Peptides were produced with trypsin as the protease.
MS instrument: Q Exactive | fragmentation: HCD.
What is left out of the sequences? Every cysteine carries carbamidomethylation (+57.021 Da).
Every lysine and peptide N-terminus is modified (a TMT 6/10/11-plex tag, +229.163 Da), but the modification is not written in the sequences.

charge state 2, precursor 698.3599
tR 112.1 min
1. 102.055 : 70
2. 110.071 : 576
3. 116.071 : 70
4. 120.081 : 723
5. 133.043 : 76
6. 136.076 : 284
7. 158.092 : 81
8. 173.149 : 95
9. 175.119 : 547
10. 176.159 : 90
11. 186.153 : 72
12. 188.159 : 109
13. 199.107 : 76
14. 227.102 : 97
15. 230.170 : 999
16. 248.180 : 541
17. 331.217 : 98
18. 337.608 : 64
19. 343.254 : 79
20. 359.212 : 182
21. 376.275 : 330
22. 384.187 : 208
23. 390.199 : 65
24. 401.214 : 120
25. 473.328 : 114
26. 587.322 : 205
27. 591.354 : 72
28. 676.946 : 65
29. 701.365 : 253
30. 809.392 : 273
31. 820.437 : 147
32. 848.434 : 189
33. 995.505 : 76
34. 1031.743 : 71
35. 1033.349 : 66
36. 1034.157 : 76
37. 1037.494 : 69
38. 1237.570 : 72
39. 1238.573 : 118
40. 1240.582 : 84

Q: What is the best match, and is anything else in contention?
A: EIDNFFPER [very strong, 99%]

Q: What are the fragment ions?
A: imm(E) at 102.06, imm(F) at 120.08, y1-NH3 at 158.09, y1 at 175.12, whole tag at 230.17, a1 at 331.22, b1 at 359.21, y3-NH3 at 384.19, y3 at 401.21, b3 at 587.32, b4 at 701.37, y6 at 809.39, a5 at 820.44, b5 at 848.43, b6 at 995.51, y8 at 1037.49

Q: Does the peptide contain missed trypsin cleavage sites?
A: There are none.

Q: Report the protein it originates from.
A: Protein phosphatase Slingshot homolog 3 (Ssh3, Q8K330), residues 361 to 369.